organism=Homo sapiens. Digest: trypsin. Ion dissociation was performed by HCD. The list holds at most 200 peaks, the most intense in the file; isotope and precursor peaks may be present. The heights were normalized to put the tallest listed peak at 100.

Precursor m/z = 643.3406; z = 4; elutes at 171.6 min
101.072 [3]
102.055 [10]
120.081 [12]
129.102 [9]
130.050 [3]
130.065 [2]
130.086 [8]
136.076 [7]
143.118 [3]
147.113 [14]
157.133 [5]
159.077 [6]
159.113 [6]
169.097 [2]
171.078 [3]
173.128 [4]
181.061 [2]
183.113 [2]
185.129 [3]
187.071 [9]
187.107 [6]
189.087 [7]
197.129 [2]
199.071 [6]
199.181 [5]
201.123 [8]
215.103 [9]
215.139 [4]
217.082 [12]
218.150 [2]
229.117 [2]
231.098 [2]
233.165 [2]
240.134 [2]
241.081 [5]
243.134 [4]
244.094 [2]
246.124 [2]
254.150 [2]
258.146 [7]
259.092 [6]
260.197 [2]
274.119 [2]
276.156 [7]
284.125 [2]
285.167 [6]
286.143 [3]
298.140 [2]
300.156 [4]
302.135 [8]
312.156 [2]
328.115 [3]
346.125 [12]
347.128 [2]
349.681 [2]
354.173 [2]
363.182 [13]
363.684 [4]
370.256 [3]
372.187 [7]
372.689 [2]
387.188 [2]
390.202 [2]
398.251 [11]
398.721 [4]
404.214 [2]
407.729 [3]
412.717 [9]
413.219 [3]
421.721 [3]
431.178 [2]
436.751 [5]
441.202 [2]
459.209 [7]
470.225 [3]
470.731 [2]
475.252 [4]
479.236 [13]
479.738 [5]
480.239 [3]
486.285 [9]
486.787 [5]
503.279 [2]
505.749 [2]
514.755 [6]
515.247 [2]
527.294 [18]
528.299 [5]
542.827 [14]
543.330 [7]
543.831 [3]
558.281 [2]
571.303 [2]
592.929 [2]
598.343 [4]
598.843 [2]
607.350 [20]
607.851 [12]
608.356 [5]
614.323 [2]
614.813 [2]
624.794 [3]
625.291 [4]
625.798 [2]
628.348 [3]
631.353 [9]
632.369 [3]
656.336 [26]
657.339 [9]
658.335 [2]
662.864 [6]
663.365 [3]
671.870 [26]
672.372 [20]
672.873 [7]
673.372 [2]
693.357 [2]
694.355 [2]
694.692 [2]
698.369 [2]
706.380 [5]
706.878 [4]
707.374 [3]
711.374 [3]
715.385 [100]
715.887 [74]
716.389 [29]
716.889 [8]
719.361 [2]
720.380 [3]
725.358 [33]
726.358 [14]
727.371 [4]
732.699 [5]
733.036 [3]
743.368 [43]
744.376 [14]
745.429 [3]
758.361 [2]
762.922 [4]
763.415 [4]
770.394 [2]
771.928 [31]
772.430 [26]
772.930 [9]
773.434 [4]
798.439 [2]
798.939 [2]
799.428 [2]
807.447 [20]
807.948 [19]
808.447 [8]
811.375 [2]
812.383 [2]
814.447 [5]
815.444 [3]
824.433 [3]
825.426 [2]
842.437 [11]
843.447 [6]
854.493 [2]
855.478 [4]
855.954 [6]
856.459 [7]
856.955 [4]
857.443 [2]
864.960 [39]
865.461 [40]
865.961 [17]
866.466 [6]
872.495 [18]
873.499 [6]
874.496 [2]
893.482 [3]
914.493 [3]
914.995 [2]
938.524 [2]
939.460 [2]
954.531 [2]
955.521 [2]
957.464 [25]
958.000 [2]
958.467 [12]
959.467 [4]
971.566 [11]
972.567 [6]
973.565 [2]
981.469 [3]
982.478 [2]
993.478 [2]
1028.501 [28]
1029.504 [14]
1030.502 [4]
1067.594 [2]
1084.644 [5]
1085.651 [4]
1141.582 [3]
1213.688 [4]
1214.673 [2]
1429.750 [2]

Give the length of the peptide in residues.
22 residues.

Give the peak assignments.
{"715.385": "y12^2", "715.887": "y12^2 isotope", "743.368": "b6", "865.461": "y15^2 isotope", "864.960": "y15^2", "725.358": "b6-18", "771.928": "y13^2", "716.389": "y12^2 2nd isotope", "1028.501": "b9", "772.430": "y13^2 isotope", "671.870": "y11^2", "656.336": "b5", "957.464": "b8", "607.350": "y10^2", "807.447": "y14^2", "672.372": "y11^2 isotope", "807.948": "y14^2 isotope", "527.294": "b4", "872.495": "y7", "865.961": "y15^2 2nd isotope", "726.358": "b6-18 isotope", "147.113": "y1", "1029.504": "b9 isotope", "744.376": "b6 isotope", "542.827": "y9^2", "363.182": "b6-18^2", "479.236": "b8^2", "958.467": "b8 isotope", "217.082": "int ES", "607.851": "y10^2 isotope", "346.125": "int EES", "398.251": "b3", "971.566": "y8", "842.437": "b7", "102.055": "Imm-E", "486.285": "y8^2", "412.717": "b7-18^2", "187.071": "int DA", "772.930": "y13^2 2nd isotope", "129.102": "y1-18", "631.353": "y5", "215.103": "int VD", "657.339": "b5 isotope", "302.135": "int SVD", "716.889": "y12^2 3rd isotope", "201.123": "int LS", "808.447": "y14^2 2nd isotope", "130.086": "y1-17", "276.156": "y2", "856.459": "y15-18^2 isotope", "459.209": "int LEES", "672.873": "y11^2 2nd isotope", "372.187": "b6^2", "258.146": "y2-18", "543.330": "y9^2 isotope", "189.087": "int ES-28", "514.755": "b9^2", "873.499": "y7 isotope", "972.567": "y8 isotope", "866.466": "y15^2 3rd isotope", "259.092": "int EE", "843.447": "b7 isotope", "855.954": "y15-18^2", "159.077": "int DA-28", "187.107": "int SV", "199.071": "int ES-18", "159.113": "int SV-28", "285.167": "b2", "662.864": "y11-18^2", "479.738": "b8^2 isotope", "1084.644": "y9", "814.447": "a7", "157.133": "int AL-28", "706.380": "y12-18^2", "241.081": "int EE-18", "436.751": "y7^2", "528.299": "b4 isotope", "486.787": "y8^2 isotope", "608.356": "y10^2 2nd isotope", "475.252": "y4", "300.156": "int DAL", "363.684": "b6-18^2 isotope", "598.343": "y10-18^2", "1085.651": "y9 isotope", "173.128": "int LS-28", "1030.502": "b9 2nd isotope", "763.415": "y13-17^2", "706.878": "y12-18^2 isotope", "243.134": "int LE", "762.922": "y13-18^2", "959.467": "b8 2nd isotope", "773.434": "y13^2 3rd isotope", "856.955": "y15-18^2 2nd isotope", "215.139": "int LE-28", "1213.688": "y10", "663.365": "y11-18^2 isotope", "185.129": "int AL", "421.721": "b7^2", "413.219": "b7-18^2 isotope", "707.374": "y12-18^2 2nd isotope", "1141.582": "b10", "370.256": "a3", "914.493": "y16^2", "470.225": "b8-18^2", "543.831": "y9^2 2nd isotope", "824.433": "b7-18", "101.072": "Imm-Q", "480.239": "b8^2 2nd isotope", "328.115": "int EES-18", "815.444": "a7 isotope", "387.188": "y3-17", "505.749": "b9-18^2", "914.995": "y16^2 isotope", "798.439": "y14-18^2", "874.496": "y7 2nd isotope", "470.731": "b8-18^2 isotope", "614.323": "y5-17", "183.113": "int LS-18", "598.843": "y10-18^2 isotope", "431.178": "int ESVD", "372.689": "b6^2 isotope", "231.098": "int EE-28", "614.813": "b11^2", "973.565": "y8 2nd isotope", "673.372": "y11^2 3rd isotope", "939.460": "b8-18", "347.128": "int EES isotope", "854.493": "y7-18", "798.939": "y14-18^2 isotope", "169.097": "int SV-18", "954.531": "y8-17", "284.125": "int SVD-18", "404.214": "y3"}

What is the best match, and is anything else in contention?
RQLEESVDALSEELVQLRAQEK - 99%

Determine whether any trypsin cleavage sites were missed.
The count is 2, after R1 and R18.

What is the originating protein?
Kinesin-1 heavy chain (KIF5B, P33176), residues 658 to 679.

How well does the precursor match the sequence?
We calculate m/z 643.3410, so the error is -0.6 ppm.